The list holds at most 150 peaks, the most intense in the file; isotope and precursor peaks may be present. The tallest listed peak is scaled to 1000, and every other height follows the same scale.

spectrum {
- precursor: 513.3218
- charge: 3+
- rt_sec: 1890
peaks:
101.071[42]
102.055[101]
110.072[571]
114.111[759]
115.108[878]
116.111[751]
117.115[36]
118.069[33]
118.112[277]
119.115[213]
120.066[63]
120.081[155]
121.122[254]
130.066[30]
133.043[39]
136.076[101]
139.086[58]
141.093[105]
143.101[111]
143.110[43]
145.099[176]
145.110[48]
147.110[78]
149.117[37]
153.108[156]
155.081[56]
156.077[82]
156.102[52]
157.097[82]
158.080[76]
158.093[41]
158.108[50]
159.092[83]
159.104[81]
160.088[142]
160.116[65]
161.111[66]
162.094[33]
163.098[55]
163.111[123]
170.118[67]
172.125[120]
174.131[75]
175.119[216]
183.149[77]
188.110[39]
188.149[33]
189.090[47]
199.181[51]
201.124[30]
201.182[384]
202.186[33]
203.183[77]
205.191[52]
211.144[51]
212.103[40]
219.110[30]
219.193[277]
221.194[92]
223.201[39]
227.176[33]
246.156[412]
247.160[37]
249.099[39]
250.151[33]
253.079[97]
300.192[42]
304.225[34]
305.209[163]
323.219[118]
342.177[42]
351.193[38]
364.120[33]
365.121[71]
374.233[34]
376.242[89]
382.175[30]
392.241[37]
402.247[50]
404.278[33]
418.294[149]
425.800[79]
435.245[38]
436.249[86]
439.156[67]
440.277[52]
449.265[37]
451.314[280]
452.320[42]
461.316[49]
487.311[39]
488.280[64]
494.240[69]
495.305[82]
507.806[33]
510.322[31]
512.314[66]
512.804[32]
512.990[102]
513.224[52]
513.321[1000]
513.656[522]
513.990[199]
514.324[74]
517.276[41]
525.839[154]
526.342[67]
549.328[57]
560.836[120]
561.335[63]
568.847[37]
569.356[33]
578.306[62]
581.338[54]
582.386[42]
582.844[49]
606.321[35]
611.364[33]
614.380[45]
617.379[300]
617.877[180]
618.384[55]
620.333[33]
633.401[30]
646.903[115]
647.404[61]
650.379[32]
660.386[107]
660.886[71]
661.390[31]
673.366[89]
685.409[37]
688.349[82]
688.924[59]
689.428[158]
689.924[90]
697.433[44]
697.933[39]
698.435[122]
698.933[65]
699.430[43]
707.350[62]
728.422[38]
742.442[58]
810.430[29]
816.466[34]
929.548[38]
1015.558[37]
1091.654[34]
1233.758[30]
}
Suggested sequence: [iTRAQ8plex]-IK[iTRAQ8plex]AEIEAR
Probability: 99%
Chemical formula: C54[13C]14H120N18[15N]2O19
Calculated mass: 1536.9449 Da
Matched intensity: 44%
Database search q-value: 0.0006
Residues the ladder does not order: none
Fragment ions:
y1 +R: 175.119
y2 +A: 246.156
y4 +IE: 488.280
y6 +AE: 688.349
y7²⁺ +K[iTRAQ8plex]: 560.836
b1 +[iTRAQ8plex]-I: 418.294
b2²⁺ +K[iTRAQ8plex]: 425.800
b3²⁺ +A: 461.316
b4²⁺ +E: 525.839
b5²⁺ +I: 582.386
b6²⁺ +E: 646.903
y1-NH3: 158.093
prec³⁺: 513.321
Imm-E: 102.055
tag ion: 305.209
reporter ion: 114.111
reporter ion: 115.108
reporter ion: 116.111
reporter ion: 117.115
reporter ion: 118.112
reporter ion: 119.115
reporter ion: 121.122
y2 iso1: 247.160
prec³⁺ iso1: 513.656
prec³⁺ iso2: 513.990
prec³⁺ iso3: 514.324
b4²⁺ iso1: 526.342
y7²⁺ iso1: 561.335
b6²⁺ iso1: 647.404

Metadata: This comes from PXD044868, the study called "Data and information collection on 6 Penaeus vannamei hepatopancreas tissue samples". Organism: Penaeus vannamei. Sample conditions: material: hepatopancreas; treatment: white spot syndrome virus infection; time: 12 h post infection. The digestion used trypsin. Analysis was carried out on Q Exactive HF.